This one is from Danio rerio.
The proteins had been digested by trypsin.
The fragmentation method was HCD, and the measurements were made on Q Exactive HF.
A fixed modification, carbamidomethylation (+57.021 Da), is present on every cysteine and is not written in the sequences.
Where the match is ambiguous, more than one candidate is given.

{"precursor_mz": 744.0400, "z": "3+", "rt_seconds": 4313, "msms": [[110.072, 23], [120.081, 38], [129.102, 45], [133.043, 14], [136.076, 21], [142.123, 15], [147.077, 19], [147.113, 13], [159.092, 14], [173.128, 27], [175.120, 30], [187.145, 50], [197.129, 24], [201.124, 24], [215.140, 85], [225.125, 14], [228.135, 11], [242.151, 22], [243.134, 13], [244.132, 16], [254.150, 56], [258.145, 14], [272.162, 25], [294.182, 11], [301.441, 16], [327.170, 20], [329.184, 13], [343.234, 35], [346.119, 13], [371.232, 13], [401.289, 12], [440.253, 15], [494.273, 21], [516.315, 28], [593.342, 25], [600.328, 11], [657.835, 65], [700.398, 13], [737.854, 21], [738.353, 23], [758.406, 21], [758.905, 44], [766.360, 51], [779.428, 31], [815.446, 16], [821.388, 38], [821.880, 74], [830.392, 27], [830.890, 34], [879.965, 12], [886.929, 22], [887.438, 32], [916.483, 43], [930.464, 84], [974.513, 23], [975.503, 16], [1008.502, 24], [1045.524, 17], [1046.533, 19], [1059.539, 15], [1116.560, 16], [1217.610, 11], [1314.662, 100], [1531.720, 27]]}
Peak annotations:
ion	m/z
y1 +R	175.12
y4 +TAF	494.27
y5 +V	593.34
y6 +W	779.43
y7 +H	916.48
y8 +E	1045.52
y9 +A	1116.56
y10 +T	1217.61
y11^2 +P	657.84
y12^2 +C	737.85
y13 +G	1531.72
y13^2	766.36
y14^2 +Q	830.39
y15^2 +I	886.93
y18^2 +GVS	1008.50
b2 +IT	215.14
b3 +G	272.16
b4 +V	371.23
y14-H2O^2	821.39
y14-NH3^2	821.88
b2-H2O	197.13
b3-H2O	254.15
b5-H2O	440.25
a2	187.15
a4	343.23
SI-CO internal	173.13
SI internal	201.12
IQ internal	242.15
GVS internal	244.13
TGV internal	258.15
SIQ internal	329.18
QGC internal	346.12
imm H	110.07
imm F	120.08
imm C(cam)	133.04
imm W	159.09
y12^2 iso1	738.35
y14^2 iso1	830.89
y15^2 iso1	887.44
y8 iso1	1046.53
Assignment: ITGVSIQGCPTAEHWVTAFR
P(correct): 99%
Lower-ranked matches: none
Molecular formula: C99H152N28O29S | Theoretical neutral mass: 2229.1001 Da | Precursor error: -0.9 ppm | Intensity explained: 66% | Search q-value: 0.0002 | Protein: C-type mannose receptor 2 isoform X1 (LOC100537272, A0AC58IBQ2) | Species: Danio rerio | Precursor neutral mass: 2229.098 Da